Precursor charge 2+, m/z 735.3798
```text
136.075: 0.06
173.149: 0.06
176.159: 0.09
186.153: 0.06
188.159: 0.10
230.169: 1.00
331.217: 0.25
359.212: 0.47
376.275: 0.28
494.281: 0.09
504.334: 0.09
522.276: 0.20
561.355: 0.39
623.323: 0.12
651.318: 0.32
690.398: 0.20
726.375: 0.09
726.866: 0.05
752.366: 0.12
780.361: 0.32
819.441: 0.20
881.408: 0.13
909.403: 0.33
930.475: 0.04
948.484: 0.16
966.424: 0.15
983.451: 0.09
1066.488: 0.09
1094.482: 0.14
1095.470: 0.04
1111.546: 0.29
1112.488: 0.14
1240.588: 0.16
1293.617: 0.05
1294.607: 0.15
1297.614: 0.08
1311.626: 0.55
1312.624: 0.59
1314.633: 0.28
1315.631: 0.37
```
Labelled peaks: y1 +K(+229.16) = 376.275, y2 +Q = 504.334, y3 +G = 561.355, y4 +E = 690.398, y5 +E = 819.441, y6 +E = 948.484, y7 +Y = 1111.546, b1 +(+229.16)-E = 359.212, b2 +Y = 522.276, b3 +E = 651.318, b4 +E = 780.361, b5 +E = 909.403, b6 +G = 966.424, b7 +Q = 1094.482, y6-H2O = 930.475, a1 = 331.217, a2 = 494.281, a3 = 623.323, a4 = 752.366, a5 = 881.408, a7 = 1066.488, prec-H2O++ = 726.375, prec-NH3++ = 726.866, Y immonium = 136.075, cleaved tag = 230.169
Candidate sequences:
1. (+229.16)-EYEEEGQK(+229.16), 99%
Molecular formula: C58[13C]8H102N12[15N]2O23
Precursor mass error: -0.1 ppm
Intensity explained: 67%
Bonds covered: 7 of 7
Observed mass: 1468.745 Da
Order not shown by the fragments: none

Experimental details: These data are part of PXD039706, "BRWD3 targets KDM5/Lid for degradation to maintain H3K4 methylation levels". Species of origin: Drosophila melanogaster. Recorded for this sample: material: embryos; time: 18-24 h after egg laying; extract: anti-HA immunoprecipitation; mixed conditions: BRWD3-HA IP and Oregon-R control IP, 3 replicates each. Proteins were cut into peptides with trypsin. Mass spectrometer: Orbitrap Fusion. Fragmentation method: HCD.